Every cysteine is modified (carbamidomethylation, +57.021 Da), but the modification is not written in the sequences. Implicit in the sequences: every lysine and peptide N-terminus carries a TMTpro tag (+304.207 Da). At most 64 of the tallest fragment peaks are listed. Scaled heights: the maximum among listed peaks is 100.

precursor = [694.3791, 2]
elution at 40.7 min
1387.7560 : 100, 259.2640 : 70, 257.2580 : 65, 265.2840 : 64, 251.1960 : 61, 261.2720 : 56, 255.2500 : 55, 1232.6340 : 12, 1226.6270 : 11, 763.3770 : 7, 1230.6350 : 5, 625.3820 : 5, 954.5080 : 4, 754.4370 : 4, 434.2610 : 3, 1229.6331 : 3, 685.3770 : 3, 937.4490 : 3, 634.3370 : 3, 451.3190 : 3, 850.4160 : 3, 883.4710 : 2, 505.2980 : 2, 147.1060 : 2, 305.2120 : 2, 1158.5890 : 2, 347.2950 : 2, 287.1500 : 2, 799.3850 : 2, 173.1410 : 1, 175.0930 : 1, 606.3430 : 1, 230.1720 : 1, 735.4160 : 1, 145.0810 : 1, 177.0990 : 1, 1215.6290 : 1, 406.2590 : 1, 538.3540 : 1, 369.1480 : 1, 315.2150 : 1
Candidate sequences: {"EAEESSK": "fairly confident"}
Mods: only the fixed ones
Elemental formula: C46[13C]14H100N10[15N]4O22
Theoretical neutral mass: 1386.7488 Da
Intensity explained: 25%
Neutral mass: 1386.744 Da
Order not shown by the fragments: none
Annotation: a1 at 406.2590; b1 at 434.2610; y1 at 451.3190; b2 at 505.2980; y2 at 538.3540; a3 at 606.3430; y3 at 625.3820; b3 at 634.3370; p-H2O²⁺ at 685.3770; y4 at 754.4370; b4 at 763.3770; b5 at 850.4160; y5 at 883.4710; b6 at 937.4490; y6 at 954.5080; p at 1387.7560

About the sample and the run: The sample material stems from Cricetulus griseus. Sample conditions: run type: fraction series; strain: CHO-K1 GS; material: cells; extract: tryptic peptides, high pH reversed-phase fraction; fraction: fraction 1. Proteolysis was carried out with trypsin. Instrument = timsTOF Pro.